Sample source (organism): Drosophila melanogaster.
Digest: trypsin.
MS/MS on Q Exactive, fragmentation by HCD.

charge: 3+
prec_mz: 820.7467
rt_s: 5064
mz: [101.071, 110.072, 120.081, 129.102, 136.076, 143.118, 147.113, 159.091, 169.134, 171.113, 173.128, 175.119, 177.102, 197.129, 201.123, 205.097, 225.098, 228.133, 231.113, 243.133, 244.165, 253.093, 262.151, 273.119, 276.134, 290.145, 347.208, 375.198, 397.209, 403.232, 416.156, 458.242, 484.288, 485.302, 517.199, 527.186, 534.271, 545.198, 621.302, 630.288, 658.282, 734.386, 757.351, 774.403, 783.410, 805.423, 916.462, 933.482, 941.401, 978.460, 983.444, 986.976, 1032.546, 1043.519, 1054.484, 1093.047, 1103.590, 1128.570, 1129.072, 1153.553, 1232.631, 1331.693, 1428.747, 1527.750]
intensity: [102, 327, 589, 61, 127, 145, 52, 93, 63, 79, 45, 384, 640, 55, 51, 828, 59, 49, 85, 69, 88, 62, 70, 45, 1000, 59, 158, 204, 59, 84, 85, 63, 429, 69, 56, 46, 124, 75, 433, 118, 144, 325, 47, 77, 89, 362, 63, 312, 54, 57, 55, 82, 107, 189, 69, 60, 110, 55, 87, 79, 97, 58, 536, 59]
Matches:
1) GFAVIEYDHPVEAVQAISMLDR [0.99]
Mods: none | Theoretical neutral mass: 2459.2155 Da | Precursor mass error: +1.1 ppm | Matched intensity: 84% | Protein's organism: Drosophila melanogaster | Neutral mass: 2459.218 Da
Explained peaks:
ion	m/z
immonium Q	101.071
immonium H	110.072
immonium F	120.081
immonium Y	136.076
int(AV-28)	143.118
int(PV-28)	169.134
int(AV)	171.113
int(IS-28)	173.128
y1	175.119
a2	177.102
int(PV)	197.129
int(IS)	201.123
b2	205.097
int(DH-28)	225.098
int(VQ)	228.133
int(IE)	243.133
int(DH)	253.093
y2-17	273.119
b3	276.134
y2	290.145
a4	347.208
b4	375.198
int(PVEA)	397.209
y3	403.232
int(YDH)	416.156
y8-18^2+	458.242
y4	534.271
int(EYDH)	545.198
y5	621.302
y6	734.386
y14-18^2+	774.403
y14^2+	783.410
y7	805.423
y8-17	916.462
y8	933.482
y17-17^2+	978.460
y17^2+	986.976
y9	1032.546
y18^2+	1043.519
y19^2+	1093.047
y10	1103.590
y20^2+	1128.570
y20^2+ M+1	1129.072
y11	1232.631
y12	1331.693
y13	1428.747
b14	1527.750